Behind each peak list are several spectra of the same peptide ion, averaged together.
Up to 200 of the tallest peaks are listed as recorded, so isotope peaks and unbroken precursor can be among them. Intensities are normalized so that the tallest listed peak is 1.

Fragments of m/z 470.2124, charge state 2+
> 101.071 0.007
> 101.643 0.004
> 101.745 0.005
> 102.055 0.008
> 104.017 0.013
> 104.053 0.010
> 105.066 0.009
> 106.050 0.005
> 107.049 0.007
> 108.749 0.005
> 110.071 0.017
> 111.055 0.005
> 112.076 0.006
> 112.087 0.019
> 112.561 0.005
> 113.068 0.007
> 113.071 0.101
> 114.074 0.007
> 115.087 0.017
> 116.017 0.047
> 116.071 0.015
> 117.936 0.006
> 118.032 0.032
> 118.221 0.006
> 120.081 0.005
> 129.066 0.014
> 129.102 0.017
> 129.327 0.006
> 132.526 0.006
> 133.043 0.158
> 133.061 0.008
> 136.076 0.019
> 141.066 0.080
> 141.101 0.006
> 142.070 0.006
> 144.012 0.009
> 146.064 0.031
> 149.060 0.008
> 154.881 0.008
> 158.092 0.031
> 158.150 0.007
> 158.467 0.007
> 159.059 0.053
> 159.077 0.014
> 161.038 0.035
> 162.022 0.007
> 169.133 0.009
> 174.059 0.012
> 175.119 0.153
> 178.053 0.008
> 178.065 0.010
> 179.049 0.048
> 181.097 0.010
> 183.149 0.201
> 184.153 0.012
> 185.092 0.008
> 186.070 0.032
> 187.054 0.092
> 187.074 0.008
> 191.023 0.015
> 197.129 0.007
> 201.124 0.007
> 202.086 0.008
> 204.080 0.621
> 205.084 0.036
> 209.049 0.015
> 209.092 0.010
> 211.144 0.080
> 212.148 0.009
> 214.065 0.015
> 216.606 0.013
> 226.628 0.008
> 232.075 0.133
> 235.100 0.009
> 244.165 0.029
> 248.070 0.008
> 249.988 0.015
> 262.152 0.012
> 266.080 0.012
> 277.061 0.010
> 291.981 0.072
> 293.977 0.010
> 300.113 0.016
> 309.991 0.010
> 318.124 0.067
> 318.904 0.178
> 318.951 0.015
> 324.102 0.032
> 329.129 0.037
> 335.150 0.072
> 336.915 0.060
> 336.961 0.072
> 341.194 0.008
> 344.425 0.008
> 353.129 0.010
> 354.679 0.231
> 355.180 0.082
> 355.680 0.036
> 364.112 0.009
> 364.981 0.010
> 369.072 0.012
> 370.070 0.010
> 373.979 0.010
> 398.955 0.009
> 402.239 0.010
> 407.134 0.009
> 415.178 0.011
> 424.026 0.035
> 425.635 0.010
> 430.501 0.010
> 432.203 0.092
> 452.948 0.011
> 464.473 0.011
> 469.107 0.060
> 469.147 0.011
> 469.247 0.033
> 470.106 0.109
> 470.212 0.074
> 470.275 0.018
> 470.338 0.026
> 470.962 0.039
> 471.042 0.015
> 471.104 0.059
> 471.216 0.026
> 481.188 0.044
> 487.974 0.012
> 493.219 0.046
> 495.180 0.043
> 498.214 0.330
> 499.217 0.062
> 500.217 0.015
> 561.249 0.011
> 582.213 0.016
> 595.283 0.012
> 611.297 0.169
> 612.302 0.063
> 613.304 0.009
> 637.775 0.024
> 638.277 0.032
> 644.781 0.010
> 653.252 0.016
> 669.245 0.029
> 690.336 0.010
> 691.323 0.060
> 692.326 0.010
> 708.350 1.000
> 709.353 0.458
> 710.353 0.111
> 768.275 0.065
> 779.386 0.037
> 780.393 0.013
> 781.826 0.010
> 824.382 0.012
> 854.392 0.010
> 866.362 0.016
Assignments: 175.119 [y1] | 335.150 [y2] | 498.214 [y3] | 611.297 [y4] | 708.350 [y5] | 354.679 [y5++] | 779.386 [y6] | 232.075 [b2] | 329.129 [b3] | 158.092 [y1-NH3] | 318.124 [y2-NH3] | 481.188 [y3-NH3] | 691.323 [y5-NH3] | 214.065 [b2-H2O] | 133.043 [a1] | 204.080 [a2] | 470.212 [parent++] | 183.149 [internal-PI-CO] | 211.144 [internal-PI] | 324.102 [internal-YC(+57.02)] | 112.087 [R-NH3 immonium] | 136.076 [Y immonium] | 184.153 [internal-PI-CO iso1] | 205.084 [a2 iso1] | 212.148 [internal-PI iso1] | 355.180 [y5++ iso1] | 355.680 [y5++ iso2] | 499.217 [y3 iso1] | 500.217 [y3 iso2] | 612.302 [y4 iso1] | 613.304 [y4 iso2] | 692.326 [y5-NH3 iso1] | 709.353 [y5 iso1] | 710.353 [y5 iso2] | 780.393 [y6 iso1]
Candidate: C(+57.02)APIYC(+57.02)R
ID confidence: almost certain
Chemical formula: C39H62N12O11S2 | Theoretical neutral mass: 938.4102 Da | Order not shown by the fragments: none

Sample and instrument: The biological source of the sample is Homo sapiens. Method used for fragmentation: HCD.